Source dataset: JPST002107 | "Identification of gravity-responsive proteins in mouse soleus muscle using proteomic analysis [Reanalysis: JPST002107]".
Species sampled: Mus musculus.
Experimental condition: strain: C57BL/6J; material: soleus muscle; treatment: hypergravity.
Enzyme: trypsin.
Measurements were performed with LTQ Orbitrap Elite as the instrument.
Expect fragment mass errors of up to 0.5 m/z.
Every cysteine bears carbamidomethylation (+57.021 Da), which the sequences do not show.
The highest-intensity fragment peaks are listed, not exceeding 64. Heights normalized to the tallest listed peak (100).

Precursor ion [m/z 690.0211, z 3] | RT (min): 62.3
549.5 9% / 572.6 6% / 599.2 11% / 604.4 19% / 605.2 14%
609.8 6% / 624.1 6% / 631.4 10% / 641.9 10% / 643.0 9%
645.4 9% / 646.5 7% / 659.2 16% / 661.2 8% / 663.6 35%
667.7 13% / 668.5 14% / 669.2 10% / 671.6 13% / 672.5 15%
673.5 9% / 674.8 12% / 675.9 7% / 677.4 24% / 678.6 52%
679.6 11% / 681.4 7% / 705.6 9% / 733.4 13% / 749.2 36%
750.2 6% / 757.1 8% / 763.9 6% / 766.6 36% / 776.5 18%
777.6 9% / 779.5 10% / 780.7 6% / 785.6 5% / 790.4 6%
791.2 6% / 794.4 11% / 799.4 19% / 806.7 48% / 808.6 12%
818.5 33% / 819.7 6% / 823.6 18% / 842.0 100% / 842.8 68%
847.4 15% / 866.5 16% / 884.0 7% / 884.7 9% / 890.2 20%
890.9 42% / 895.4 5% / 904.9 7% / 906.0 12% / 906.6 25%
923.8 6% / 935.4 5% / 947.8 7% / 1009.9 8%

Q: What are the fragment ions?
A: 604.4: y5 or y15(3+); 749.2: y12(2+); 806.7: y13(2+); 818.5: y7; 819.7: y7 iso1; 842.0: y14(2+); 847.4: b15(2+); 906.0: y15(2+)

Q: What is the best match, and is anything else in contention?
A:
* GSLKADYVREMLTTQAER (99%)

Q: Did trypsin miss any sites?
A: 2 in total, after K4 and R9.

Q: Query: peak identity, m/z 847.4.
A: The signal at m/z 847.4 corresponds to b15(2+), namely the first 15 residues (GSLKADYVREMLTTQ), charge 2+.